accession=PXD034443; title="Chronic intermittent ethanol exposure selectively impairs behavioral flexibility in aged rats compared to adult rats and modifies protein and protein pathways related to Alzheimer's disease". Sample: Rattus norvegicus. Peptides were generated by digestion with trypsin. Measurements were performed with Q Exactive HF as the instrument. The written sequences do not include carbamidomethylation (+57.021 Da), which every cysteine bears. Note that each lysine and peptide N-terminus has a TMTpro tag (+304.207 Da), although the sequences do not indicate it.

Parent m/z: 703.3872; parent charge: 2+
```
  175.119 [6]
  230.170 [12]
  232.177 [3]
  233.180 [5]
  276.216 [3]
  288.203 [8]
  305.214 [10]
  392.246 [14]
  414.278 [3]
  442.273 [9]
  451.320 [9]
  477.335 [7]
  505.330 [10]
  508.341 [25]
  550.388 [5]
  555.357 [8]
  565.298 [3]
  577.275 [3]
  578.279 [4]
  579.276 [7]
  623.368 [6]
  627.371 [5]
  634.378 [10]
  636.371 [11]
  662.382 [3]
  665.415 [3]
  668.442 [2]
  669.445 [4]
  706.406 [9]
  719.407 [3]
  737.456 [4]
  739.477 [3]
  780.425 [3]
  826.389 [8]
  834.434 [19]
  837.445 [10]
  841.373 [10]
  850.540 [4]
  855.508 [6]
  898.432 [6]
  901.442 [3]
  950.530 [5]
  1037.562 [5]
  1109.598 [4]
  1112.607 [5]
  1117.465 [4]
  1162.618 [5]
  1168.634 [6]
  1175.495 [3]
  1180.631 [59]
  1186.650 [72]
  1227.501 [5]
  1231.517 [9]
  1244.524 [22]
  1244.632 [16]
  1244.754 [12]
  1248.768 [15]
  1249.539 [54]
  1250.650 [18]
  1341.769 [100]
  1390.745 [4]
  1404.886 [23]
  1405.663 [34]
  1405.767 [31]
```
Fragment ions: 305.21: cleaved tag; 392.25: b1+; 451.32: y1+; 477.34: a2+; 505.33: b2+; 508.34: y2+; 623.37: y3+; 636.37: b3+; 706.41: y4-CH4SO+; 719.41: b4-CH4SO+; 834.43: b5-CH4SO+; 837.45: y5-CH4SO+; 898.43: b5+; 901.44: y5+; 950.53: y6-CH4SO+; 1405.77: precursor+
Peptide: SIMM(ox)DGK
Probability: 0.90
Other candidates: none close
Modifications: oxidation on M4; Molecular formula: C47[13C]14H106N10[15N]4O18S2; Calculated mass: 1404.7602 Da; Mass error: -0.3 ppm; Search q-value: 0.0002; Protein: Glucose-6-phosphate isomerase (Gpi, Q6P6V0); Taxon: Rattus norvegicus; Measured neutral mass: 1404.760 Da; Order taken from the database: none